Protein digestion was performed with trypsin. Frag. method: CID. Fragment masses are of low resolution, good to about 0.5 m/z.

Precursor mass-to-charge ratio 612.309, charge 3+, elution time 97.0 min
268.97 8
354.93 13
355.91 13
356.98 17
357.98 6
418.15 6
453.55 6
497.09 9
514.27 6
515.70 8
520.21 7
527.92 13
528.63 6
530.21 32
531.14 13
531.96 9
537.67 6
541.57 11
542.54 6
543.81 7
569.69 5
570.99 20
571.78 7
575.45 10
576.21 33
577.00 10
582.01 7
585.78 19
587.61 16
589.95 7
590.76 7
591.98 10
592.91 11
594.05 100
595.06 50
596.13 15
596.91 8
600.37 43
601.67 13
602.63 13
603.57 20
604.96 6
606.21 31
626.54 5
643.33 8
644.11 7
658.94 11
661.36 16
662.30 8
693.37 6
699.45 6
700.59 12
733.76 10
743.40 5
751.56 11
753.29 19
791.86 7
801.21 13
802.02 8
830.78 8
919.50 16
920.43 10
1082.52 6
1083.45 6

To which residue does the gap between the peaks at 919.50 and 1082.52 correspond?
That is a gap of 163.02, so it matches tyrosine (Y) (residue mass 163.06).

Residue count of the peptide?
Number of residues: 16.

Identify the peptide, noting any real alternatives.
#1 SFVTIIEEYFSTGDVK (0.99)

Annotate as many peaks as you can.
y4 = 418.15; y9-H2O^2+ = 514.27; b5-H2O = 530.21; b5-H2O iso1 = 531.14; y10^2+ = 587.61; y6 = 606.21; b6-H2O = 643.33; b11^2+ = 658.94; b6 = 661.36; b6 iso1 = 662.30; b12-H2O^2+ or y12^2+ = 700.59; y13^2+ = 751.56; y7 = 753.29; y14-H2O^2+ = 791.86; y14^2+ = 801.21; b8 = 919.50; b8 iso1 = 920.43; b9 = 1082.52

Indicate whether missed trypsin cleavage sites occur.
No missed sites.

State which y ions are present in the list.
y4, y6, y7, y10, y13 and y14.

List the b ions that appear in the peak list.
b6, b8, b9 and b11.

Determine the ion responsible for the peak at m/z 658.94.
Assignment for m/z 658.94: b11^2+, i.e. the first 11 residues (SFVTIIEEYFS), charge 2+.